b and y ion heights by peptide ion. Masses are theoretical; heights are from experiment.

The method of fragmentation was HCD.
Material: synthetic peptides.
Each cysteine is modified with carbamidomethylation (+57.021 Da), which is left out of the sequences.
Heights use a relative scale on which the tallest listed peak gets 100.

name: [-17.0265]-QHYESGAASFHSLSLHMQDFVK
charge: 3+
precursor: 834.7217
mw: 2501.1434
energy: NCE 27
249.098 <100> [b2]
412.162 <40> [b3]
541.204 <35> [b4]
1127.533 <33> [y20++]
981.481 <31> [y18++]
1046.002 <26> [y19++]
937.965 <23> [y17++]
147.113 <20> [y1]
904.435 <17> [y7]
628.236 <16> [b5]
721.366 <14> [y12++]
393.250 <12> [y3]
873.935 <12> [y15++]
1128.992 <11> [b20++]
838.417 <10> [y14++]
909.454 <10> [y16++]
1217.635 <10> [y10]
1304.667 <10> [y11]
756.295 <9> [b7]
794.901 <9> [y13++]
1104.551 <9> [y9]
767.376 <8> [y6]
643.265 <7> [b12++]
1017.519 <7> [y8]
1055.458 <7> [b19++]
197.128 <6> [y3++]
636.335 <6> [y5]
246.181 <5> [y2]
599.749 <5> [b11++]
827.332 <5> [b8]
452.721 <4> [y7++]

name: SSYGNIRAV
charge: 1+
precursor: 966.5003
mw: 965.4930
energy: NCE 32
778.384 <100> [b7]
509.199 <41> [b5]
622.283 <35> [b6]
849.421 <30> [b8]
458.309 <22> [y4]
345.224 <17> [y3]
395.156 <15> [b4]
629.373 <15> [y6]
792.436 <8> [y7]
338.135 <6> [b3]

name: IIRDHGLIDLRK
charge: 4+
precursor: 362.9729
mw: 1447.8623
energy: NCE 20
208.653 <100> [y3++]
517.293 <61> [b9++]
445.933 <34> [y11+++]
403.238 <20> [b7++]
408.239 <14> [y10+++]
346.696 <13> [b6++]
407.761 <10> [y7++]
147.113 <5> [y1]
318.185 <5> [b5++]
434.926 <5> [b11+++]
459.780 <5> [b8++]
531.325 <5> [y4]
253.169 <4> [y6+++]
416.298 <4> [y3]
498.303 <4> [b4]
303.214 <2> [y2]
322.708 <2> [y5++]
644.409 <2> [y5]
692.384 <2> [b6]
227.175 <1> [b2]

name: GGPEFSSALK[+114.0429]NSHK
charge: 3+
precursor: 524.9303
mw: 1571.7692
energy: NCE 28
616.823 <100> [y10++]
681.344 <58> [y11++]
543.289 <55> [y9++]
729.870 <45> [y12++]
499.773 <16> [y8++]
727.385 <16> [y5]
485.247 <13> [y4]
115.050 <10> [b2]
420.738 <10> [y6++]
840.469 <10> [y6]
147.113 <6> [y1]
212.103 <6> [b3]
341.146 <6> [b4]
364.196 <6> [y5++]
456.257 <6> [y7++]
371.204 <3> [y3]
911.506 <3> [y7]

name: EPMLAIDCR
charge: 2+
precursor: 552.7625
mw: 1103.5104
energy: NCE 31
634.298 <100> [y5]
335.150 <54> [y2]
563.261 <51> [y4]
747.382 <34> [y6]
450.177 <26> [y3]
878.422 <22> [y7]
488.241 <5> [y8++]
175.119 <3> [y1]
227.103 <3> [b2]
358.143 <2> [b3]

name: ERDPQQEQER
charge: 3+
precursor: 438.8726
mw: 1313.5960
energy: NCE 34
401.178 <100> [b3]
561.263 <91> [y4]
432.220 <77> [y3]
689.321 <71> [y5]
175.119 <53> [y1]
626.289 <40> [b5]
286.151 <25> [b2]
304.162 <23> [y2]
498.231 <9> [b4]
201.093 <8> [b3++]
754.348 <8> [b6]
313.648 <5> [b5++]

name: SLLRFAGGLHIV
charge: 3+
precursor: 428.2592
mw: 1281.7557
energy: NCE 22
541.827 <100> [y10++]
201.123 <13> [b2]
595.356 <8> [y6]
485.285 <6> [y9++]
598.369 <6> [y11++]
526.804 <3> [b10++]
231.170 <2> [y2]
344.711 <2> [b6++]
368.229 <2> [y3]
470.309 <2> [b4]
298.182 <1> [y6++]
538.335 <1> [y5]
617.377 <1> [b5]

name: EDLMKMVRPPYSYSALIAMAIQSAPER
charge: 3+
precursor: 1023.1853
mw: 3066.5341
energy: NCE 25
1073.541 <100> [y10]
941.466 <75> [b16++]
1002.504 <75> [y9]
1033.526 <75> [b18++]
401.214 <50> [y3]
559.283 <50> [y5]
687.342 <50> [y6]
800.426 <50> [y7]
871.463 <50> [y8]
998.008 <50> [b17++]
1003.506 <50> [b8]
884.923 <25> [b15++]
1134.565 <25> [b20++]
1186.625 <25> [y11]

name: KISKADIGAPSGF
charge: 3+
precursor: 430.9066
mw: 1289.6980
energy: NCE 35
166.086 <100> [y1]
223.108 <35> [y2]
884.520 <13> [b9]
442.764 <9> [b9++]
242.186 <3> [b2]
310.140 <2> [y3]
322.192 <2> [b6++]
329.218 <2> [b3]
407.193 <2> [y4]
491.290 <2> [b10++]
756.461 <2> [b7]
813.483 <2> [b8]

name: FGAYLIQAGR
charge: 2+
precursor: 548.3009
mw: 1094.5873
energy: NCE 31
544.320 <100> [y5]
657.404 <92> [y6]
205.097 <63> [b2]
820.468 <62> [y7]
276.134 <48> [b3]
431.236 <44> [y4]
948.526 <39> [y9]
891.505 <26> [y8]
303.178 <16> [y3]
439.198 <10> [b4]
552.282 <8> [b5]
232.140 <7> [y2]
175.119 <4> [y1]
410.737 <2> [y7++]
665.366 <2> [b6]

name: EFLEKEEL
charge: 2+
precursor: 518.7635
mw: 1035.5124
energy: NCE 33
518.282 <100> [y4]
647.325 <100> [y5]
132.102 <74> [y1]
760.409 <60> [y6]
277.118 <34> [b2]
380.708 <12> [y6++]
776.383 <10> [b6]
390.187 <9> [y3]
905.425 <6> [b7]
907.477 <4> [y7]
388.695 <1> [b6++]